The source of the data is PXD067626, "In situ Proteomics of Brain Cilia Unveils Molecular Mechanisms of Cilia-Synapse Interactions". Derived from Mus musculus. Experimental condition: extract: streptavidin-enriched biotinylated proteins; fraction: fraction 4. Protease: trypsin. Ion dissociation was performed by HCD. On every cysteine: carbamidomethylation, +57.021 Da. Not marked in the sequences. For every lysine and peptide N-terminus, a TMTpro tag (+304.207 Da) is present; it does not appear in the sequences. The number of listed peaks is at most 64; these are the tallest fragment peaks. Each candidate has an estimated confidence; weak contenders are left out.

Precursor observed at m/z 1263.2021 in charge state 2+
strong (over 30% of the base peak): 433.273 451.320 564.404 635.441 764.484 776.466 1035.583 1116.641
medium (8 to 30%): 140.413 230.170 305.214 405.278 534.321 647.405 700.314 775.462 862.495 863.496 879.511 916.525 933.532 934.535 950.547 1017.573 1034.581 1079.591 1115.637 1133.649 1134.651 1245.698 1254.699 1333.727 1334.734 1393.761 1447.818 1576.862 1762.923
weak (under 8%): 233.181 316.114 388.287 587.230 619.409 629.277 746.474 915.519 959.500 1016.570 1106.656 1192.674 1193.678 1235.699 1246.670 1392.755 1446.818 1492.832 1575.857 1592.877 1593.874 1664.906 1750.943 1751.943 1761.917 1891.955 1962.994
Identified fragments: y1 451.320; y2 564.404; y3 635.441; y4 764.484; y5 879.511; y6 950.547; y7 1079.591; y8 1192.674; y10 1392.755; y12 1592.877; y14 1750.943; b1 433.273; b2 534.321; b3 647.405; b4 775.462; b5 862.495; b6 933.532; b7 1034.581; b8 1133.649; b10 1333.727; b11 1446.818; b12 1575.857; b14 1761.917; y4-H2O 746.474; y9-H2O 1245.698; b6-H2O 915.519; b7-H2O 1016.570; b8-H2O 1115.637; a1 405.278; a3 619.409; precursor-NH3++ 1254.699; internal EAD 316.114; tag ion 305.214; b5 isotope 863.496; b10 isotope 1334.734; y10 isotope 1393.761; b12 isotope 1576.862; y12 isotope 1593.874; y14 isotope 1751.943
Call: QTLQSATVEAIEADEAIK
How sure: 0.99
Calculated mass: 2524.3881 Da
Error: +0.6 ppm
Bonds covered: 16 of 17
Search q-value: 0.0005
Taxon: Mus musculus